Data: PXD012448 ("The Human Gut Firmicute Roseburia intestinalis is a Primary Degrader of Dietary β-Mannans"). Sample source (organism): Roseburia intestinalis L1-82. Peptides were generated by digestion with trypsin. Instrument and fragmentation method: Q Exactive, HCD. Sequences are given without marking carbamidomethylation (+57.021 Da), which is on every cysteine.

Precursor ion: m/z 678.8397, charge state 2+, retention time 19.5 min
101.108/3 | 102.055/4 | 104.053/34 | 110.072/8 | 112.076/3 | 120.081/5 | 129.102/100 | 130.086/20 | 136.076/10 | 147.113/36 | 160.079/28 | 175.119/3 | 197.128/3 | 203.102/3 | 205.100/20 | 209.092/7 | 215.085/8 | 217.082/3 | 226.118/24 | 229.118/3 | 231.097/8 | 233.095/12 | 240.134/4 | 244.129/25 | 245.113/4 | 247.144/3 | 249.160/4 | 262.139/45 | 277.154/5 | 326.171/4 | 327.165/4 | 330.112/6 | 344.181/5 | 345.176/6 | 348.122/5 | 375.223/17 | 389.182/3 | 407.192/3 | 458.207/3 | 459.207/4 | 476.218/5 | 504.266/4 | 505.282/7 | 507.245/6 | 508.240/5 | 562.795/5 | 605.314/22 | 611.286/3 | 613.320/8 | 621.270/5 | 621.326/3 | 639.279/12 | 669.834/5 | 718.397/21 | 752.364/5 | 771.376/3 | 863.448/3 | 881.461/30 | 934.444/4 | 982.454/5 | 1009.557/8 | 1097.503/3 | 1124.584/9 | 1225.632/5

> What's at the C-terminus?
That is lysine (K).

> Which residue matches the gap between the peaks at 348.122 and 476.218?
Gap: 128.096 | Match: lysine (K) | Residue mass: 128.095

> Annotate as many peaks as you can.
147.113 is y1 | 262.139 is y2 | 375.223 is y3 | 504.266 is y4 | 605.314 is y5 | 718.397 is y6 | 881.461 is y7 | 1009.557 is y8 | 505.282 is y8²⁺ | 1124.584 is y9 | 562.795 is y9²⁺ | 1225.632 is y10 | 613.320 is y10²⁺ | 233.095 is b2 | 348.122 is b3 | 476.218 is b4 | 639.279 is b5 | 752.364 is b6 | 982.454 is b8 | 129.102 is y1-H2O | 130.086 is y1-NH3 | 244.129 is y2-H2O | 245.113 is y2-NH3 | 863.448 is y7-H2O | 215.085 is b2-H2O | 330.112 is b3-H2O | 458.207 is b4-H2O | 621.270 is b5-H2O | 205.100 is a2 | 611.286 is a5 | 669.834 is precursor-H2O²⁺ | 203.102 is int. TE-CO | 217.082 is int. TD | 229.118 is int. ID | 231.097 is int. TE | 249.160 is int. YI-CO | 277.154 is int. YI | 326.171 is int. ITE-H2O | 327.165 is int. TDK-H2O | 344.181 is int. ITE | 345.176 is int. TDK | 407.192 is int. DKY | 459.207 is int. TEID | 507.245 is int. YITE | 508.240 is int. TDKY | 101.108 is Imm-K | 102.055 is Imm-E | 104.053 is Imm-M | 136.076 is Imm-Y

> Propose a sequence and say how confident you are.
MTDKYITEIDK
Chance of being right: 99%

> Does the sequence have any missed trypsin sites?
Yes, 1: after K4.

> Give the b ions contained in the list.
b2, b3, b4, b5, b6 and b8.

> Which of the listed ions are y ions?
y1, y2, y3, y4, y5, y6, y7, y8, y9 and y10.